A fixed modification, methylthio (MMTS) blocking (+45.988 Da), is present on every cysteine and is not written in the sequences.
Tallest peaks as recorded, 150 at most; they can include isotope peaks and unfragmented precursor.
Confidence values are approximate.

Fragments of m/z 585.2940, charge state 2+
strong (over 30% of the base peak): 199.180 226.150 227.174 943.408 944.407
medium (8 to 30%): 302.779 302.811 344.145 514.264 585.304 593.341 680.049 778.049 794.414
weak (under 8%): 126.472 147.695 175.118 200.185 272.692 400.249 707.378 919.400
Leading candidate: LLCSNSAFLR, 99%
Modified residues: only the fixed ones
Monoisotopic mass: 1168.5733 Da
Share of listed intensity explained: 58%
Bond coverage: 5 of 9
Source protein: NEDD8-activating enzyme E1 regulatory subunit (NAE1, Q13564)
Species: Homo sapiens
Neutral mass: 1168.573 Da
Residues the ladder does not order: S6-L9
Peak assignments: y1 at 175.118 | a2 at 199.180 | a2+i at 200.185 | b2 at 227.174 | y5 at 593.341 | y6 at 707.378 | y7 at 794.414 | y8 at 943.408 | y8+i at 944.407

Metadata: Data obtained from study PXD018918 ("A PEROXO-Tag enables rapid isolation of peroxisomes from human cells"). The material is from Homo sapiens. Sample conditions: strain: HEK293T; material: whole-cell lysate; extract: none (whole-cell digest); pool: Control-PEROXO and HA-PEROXO cells combined, high pH fractionated. Digest: trypsin. Acquisition instrument: Q Exactive HF-X.